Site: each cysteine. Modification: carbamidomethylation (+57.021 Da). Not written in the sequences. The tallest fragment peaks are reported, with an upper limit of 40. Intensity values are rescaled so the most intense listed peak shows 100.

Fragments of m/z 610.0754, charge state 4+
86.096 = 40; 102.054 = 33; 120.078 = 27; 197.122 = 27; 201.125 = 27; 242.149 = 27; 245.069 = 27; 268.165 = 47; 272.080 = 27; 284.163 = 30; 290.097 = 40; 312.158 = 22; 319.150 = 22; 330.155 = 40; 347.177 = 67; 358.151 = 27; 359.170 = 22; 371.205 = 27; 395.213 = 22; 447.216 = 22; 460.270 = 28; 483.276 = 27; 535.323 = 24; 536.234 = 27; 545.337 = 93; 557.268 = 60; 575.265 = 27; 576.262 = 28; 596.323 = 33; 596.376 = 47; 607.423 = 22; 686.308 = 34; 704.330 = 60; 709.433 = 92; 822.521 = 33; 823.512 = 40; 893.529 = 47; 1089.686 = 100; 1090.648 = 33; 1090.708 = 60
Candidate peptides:
1. QAFLDELESSDLPVALLLAQHK	high
Modifications: none | Theoretical neutral mass: 2436.2900 Da | Precursor error: -7.2 ppm | Protein: CDK-activating kinase assembly factor MAT1 (MNAT1, P51948) | Position in protein: 181-202
Peak labels:
483.28  y4
709.43  y6
822.52  y7
1089.69  y10
545.34  y10^2
347.18  b3
704.33  b6
395.21  y3-NH3
557.27  b5-H2O
686.31  b6-H2O
607.42  internal PVALLL
86.10  imm(L/I)
102.05  imm(E)
120.08  imm(F)

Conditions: Species sampled: Homo sapiens. Conditions of this sample: strain: induced pluripotent stem cell line 606A1, passage 46; material: cell lysate. The peptides result from digestion with trypsin. The instrument in this experiment was TripleTOF 5600.